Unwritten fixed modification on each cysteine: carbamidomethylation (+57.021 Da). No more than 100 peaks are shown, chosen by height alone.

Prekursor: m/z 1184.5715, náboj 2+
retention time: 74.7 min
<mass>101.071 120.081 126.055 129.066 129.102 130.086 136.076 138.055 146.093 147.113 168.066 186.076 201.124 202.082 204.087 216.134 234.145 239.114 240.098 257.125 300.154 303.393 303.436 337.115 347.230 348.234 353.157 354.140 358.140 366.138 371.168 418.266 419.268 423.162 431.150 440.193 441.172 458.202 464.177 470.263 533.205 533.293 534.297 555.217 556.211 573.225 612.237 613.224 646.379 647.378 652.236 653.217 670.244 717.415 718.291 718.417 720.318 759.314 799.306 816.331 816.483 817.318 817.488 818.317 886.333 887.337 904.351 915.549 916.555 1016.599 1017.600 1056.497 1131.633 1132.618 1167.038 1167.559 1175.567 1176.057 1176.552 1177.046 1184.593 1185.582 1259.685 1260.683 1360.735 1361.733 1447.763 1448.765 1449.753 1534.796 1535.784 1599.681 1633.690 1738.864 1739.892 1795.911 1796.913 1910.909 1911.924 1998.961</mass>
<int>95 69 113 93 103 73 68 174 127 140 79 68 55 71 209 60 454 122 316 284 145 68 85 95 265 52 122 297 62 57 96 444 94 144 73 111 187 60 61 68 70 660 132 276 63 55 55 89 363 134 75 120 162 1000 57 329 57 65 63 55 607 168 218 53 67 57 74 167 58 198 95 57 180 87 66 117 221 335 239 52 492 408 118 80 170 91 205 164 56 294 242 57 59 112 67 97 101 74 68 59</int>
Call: QQNSN[+0.9840]GGFSSTQDTVVALDALSK (confident, 99%)
Modified residues: deamidation on N5 | Calculated mass: 2367.1190 Da | Share of listed intensity explained: 68% | Cleavages seen: 19 of 22 | Observed mass: 2367.128 Da
Labelled peaks: 147.113 (y1); 234.145 (y2); 347.230 (y3); 418.266 (y4); 533.293 (y5); 646.379 (y6); 717.415 (y7); 816.483 (y8); 915.549 (y9); 1016.599 (y10); 1131.633 (y11); 1259.685 (y12); 1360.735 (y13); 1447.763 (y14); 1534.796 (y15); 1795.911 (y18); 257.125 (b2); 371.168 (b3); 458.202 (b4); 573.225 (b5); 129.102 (y1-18); 130.086 (y1-17); 216.134 (y2-18); 239.114 (b2-18); 240.098 (b2-17); 353.157 (b3-18); 354.140 (b3-17); 440.193 (b4-18); 441.172 (b4-17); 555.217 (b5-18); 612.237 (b6-18); 613.224 (b6-17); 670.244 (b7-17); 816.331 (b8-18); 817.318 (b8-17); 904.351 (b9-17); 101.071 (a1); 1175.567 (precursor-18(2+)); 201.124 (internal TV); 202.082 (internal NS); 300.154 (internal ALD); 120.081 (imm F); 348.234 (y3+i); 419.268 (y4+i); 534.297 (y5+i); 647.378 (y6+i); 718.417 (y7+i); 817.488 (y8+i); 818.317 (b8-17+i); 916.555 (y9+i); 1017.600 (y10+i); 1260.683 (y12+i); 1361.733 (y13+i); 1448.765 (y14+i); 1796.913 (y18+i)

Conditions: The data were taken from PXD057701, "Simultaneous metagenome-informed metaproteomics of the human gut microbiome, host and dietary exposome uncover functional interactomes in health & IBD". Species in the dataset: Homo sapiens and Mus musculus. Metagenome-informed metaproteomics of stool and mucosa was used to profile host, dietary and microbial proteins together in mice and humans under colonization, diet changes, antibiotic perturbation and inflammation. These runs are mouse stool samples taken at different days of an antibiotic (ampicillin) perturbation. Protease for the digest: trypsin. Fragmentation: HCD.